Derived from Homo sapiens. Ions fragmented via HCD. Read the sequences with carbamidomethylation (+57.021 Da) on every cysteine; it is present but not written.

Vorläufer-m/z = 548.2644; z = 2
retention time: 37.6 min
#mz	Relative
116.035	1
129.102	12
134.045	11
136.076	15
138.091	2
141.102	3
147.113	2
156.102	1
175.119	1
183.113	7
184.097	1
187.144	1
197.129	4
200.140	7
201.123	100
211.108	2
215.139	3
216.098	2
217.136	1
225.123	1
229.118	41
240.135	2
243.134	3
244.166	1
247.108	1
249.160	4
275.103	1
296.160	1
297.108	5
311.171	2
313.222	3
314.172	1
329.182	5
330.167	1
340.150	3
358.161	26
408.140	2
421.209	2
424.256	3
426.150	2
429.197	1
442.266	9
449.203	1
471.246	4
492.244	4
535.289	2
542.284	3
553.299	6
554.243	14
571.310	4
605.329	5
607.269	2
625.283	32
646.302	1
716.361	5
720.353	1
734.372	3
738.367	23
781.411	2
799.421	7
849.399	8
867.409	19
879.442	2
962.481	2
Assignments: y(1)-H2O at 116.035; y(1) at 134.045; imm. Y at 136.076; internal-AK at 200.140; a(2) at 201.123; b(2)-H2O at 211.108; internal-LE-CO at 215.139; internal-LE-H2O at 225.123; b(2) at 229.118; internal-LE at 243.134; internal-EIA-H2O at 296.160; y(2) at 297.108; internal-AKE-H2O at 311.171; internal-IAK at 313.222; internal-EIA at 314.172; internal-AKE at 329.182; a(3) at 330.167; b(3)-H2O at 340.150; b(3) at 358.161; y(3)-H2O at 408.140; internal-KEY at 421.209; y(3) at 426.150; internal-EIAK at 442.266; b(4) at 471.246; internal-AKEY at 492.244; b(5) at 542.284; y(4) at 554.243; y(5)-H2O at 607.269; y(5) at 625.283; y(6)-H2O at 720.353; y(6) at 738.367; b(7)-H2O at 781.411; b(7) at 799.421; y(7)-H2O at 849.399; y(7) at 867.409; b(8) at 962.481
Top hit: DLEIAKEYD [almost certain]
PTMs: none
Elemental formula: C48H74N10O19
Matched intensity: 82%
Protein: Outer dynein arm-docking complex subunit 4 (ODAD4, Q96NG3)
Organism: Homo sapiens
Order taken from the database: D1-L2